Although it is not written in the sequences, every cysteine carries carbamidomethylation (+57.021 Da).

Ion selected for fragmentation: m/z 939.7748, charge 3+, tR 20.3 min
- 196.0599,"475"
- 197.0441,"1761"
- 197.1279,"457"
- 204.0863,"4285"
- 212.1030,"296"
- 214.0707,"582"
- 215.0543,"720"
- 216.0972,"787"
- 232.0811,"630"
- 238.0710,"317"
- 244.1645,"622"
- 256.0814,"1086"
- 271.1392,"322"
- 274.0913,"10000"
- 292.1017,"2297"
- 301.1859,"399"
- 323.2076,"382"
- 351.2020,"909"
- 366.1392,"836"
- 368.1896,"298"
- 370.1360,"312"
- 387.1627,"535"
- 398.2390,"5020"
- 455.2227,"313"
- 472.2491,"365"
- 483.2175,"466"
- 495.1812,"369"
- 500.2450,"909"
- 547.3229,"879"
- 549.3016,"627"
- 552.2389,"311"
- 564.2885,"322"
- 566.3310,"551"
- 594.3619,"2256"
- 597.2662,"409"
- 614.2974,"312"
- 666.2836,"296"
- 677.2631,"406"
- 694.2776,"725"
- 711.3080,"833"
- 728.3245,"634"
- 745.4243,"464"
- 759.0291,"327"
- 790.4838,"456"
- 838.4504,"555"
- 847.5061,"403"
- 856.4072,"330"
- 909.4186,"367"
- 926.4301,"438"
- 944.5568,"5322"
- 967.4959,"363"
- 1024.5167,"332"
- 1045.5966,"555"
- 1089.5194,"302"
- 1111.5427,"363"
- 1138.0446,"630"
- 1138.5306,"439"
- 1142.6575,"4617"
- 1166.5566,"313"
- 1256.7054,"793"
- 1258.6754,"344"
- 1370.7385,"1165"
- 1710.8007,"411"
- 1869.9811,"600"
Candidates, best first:
1) SQGNINNPTPGPVPVPGPK plus O-linked sugar of composition HexNAc1Hex1NeuAc2 (+947.323 Da), site not determined	90%
Measured neutral mass: 2816.303 Da
Peak labels: 274.09 is oxonium NeuAc-H2O, 944.56 is y10, 398.24 is y4, 1142.66 is y12, 204.09 is oxonium HexNAc, 292.10 is oxonium NeuAc, 594.36 is y6, 1370.74 is y14, 351.20 is int. PGPV, 500.25 is b5, 547.32 is int. PGPVPV, 366.14 is oxonium HexHexNAc, 711.31 is b7-17, 1256.71 is y13, 216.10 is b2, 728.32 is b7, 549.30 is int. PTPGPV, 244.16 is y2, 1869.98 is Y0, 1045.60 is y11, 387.16 is b4, 483.22 is b5-17, 197.13 is int. PV, 790.48 is y8, 926.43 is b9, 597.27 is b6-17, 847.51 is y9, 301.19 is y3, 909.42 is b9-17, 472.25 is a5, 370.14 is b4-17, 614.30 is b6, 212.10 is int. NP

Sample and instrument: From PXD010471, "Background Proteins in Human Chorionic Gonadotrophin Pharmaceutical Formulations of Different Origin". Sampled organism(s): Homo sapiens. Digestion of the proteins employed trypsin. The peptide ions were fragmented by HCD; the mass spectrometer was Q Exactive.